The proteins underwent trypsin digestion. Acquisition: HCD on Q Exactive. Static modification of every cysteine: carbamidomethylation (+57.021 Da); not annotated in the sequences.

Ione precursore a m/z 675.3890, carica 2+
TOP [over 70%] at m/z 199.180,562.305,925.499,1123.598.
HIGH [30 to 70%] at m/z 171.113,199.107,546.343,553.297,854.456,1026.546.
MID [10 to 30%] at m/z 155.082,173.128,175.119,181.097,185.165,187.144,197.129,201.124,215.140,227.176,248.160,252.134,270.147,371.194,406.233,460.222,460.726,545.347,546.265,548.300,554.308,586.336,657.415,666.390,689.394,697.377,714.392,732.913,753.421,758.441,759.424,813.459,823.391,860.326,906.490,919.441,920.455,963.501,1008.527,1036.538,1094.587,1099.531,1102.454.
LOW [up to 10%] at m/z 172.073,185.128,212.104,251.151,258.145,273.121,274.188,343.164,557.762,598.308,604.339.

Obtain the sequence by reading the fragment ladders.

Precursor record: m/z 675.3890 | charge 2+ | neutral mass 1348.763 Da.

Series: y; read from: C-terminus; start: water plus a proton (19.018):
y2 248.160: +229.142 = maybe K + T; order not shown
y4 406.233: +158.073 = maybe A + S, or G + T; order not shown
y5 553.297: +147.064 = F
y6 666.390: +113.093 = L/I
y7 753.421: +87.031 = S
y8 854.456: +101.035 = T
y9 925.499: +71.043 = A
y10 1026.546: +101.047 = T
y11 1123.598: +97.052 = P
Taking the last y ion from MH+ leaves 226.17 = a gap consistent with L/I + L/I

These steps get as far as <226.17>PTATSLF<158.073><229.142>, leaving the gaps open. Any L could be I.

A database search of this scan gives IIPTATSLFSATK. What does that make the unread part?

II weighs 226.168, for the gap of 226.17.
SA weighs 158.069, for the gap of 158.073.
TK weighs 229.143, for the gap of 229.142.
Total: 1348.760 Da calculated, 1348.763 Da from the precursor.

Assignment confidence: secure, 99%
Annotated peaks:
248.16: y2
406.23: y4
553.30: y5
666.39: y6
753.42: y7
854.46: y8
925.50: y9
1026.55: y10
1123.60: y11
562.31: y11²⁺
227.18: b2
1008.53: y10-H2O
199.18: a2
171.11: internal-PT-CO
173.13: internal-SL-CO
181.10: internal-PT-H2O
199.11: internal-PT
201.12: internal-SL
252.13: internal-PTA-H2O
270.15: internal-PTA
371.19: internal-PTAT